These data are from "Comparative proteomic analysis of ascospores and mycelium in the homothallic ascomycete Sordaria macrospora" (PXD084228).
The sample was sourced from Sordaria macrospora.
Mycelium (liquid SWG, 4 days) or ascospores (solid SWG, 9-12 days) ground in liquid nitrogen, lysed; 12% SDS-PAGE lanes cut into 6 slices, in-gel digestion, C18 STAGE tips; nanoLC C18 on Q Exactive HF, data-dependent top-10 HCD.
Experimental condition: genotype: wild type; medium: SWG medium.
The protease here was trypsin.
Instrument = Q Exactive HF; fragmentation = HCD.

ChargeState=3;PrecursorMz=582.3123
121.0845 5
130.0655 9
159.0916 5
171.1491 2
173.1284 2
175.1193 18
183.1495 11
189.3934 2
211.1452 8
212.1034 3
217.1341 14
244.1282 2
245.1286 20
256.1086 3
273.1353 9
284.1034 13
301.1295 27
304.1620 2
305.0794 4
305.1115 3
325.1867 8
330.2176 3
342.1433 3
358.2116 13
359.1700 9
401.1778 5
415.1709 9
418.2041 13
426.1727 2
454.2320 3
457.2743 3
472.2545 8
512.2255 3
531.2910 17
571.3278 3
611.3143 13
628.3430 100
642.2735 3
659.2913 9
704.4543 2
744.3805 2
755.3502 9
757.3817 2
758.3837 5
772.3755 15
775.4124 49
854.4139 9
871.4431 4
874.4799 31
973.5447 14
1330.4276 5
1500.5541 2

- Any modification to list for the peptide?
  No modifications to list.

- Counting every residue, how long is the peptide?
  14 residues in total.

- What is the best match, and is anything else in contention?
  NWNPFIVVFPLNER
Certainty: 99%
Also possible: none found

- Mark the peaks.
  628.3430: y5
775.4124: y6
874.4799: y7
301.1295: b2
245.1286: internal-PF
175.1193: y1
531.2910: y4
772.3755: b6
217.1341: internal-PF-CO
973.5447: y8
358.2116: internal-PFI
611.3143: y5-NH3
284.1034: b2-NH3
418.2041: y3
183.1495: internal-PL-CO
415.1709: b3
359.1700: internal-NPF
854.4139: b7-NH3
755.3502: b6-NH3
659.2913: b5
273.1353: a2
325.1867: internal-PLN
472.2545: internal-NPFI
211.1452: internal-PL
159.0916: W immonium
401.1778: y3-NH3
758.3837: y6-NH3
871.4431: b7
212.1034: internal-NP
512.2255: b4
642.2735: b5-NH3
454.2320: internal-PLNE
304.1620: y2
744.3805: a6

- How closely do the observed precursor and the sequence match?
  The theoretical m/z is 582.3105, which gives an error of +3.1 ppm.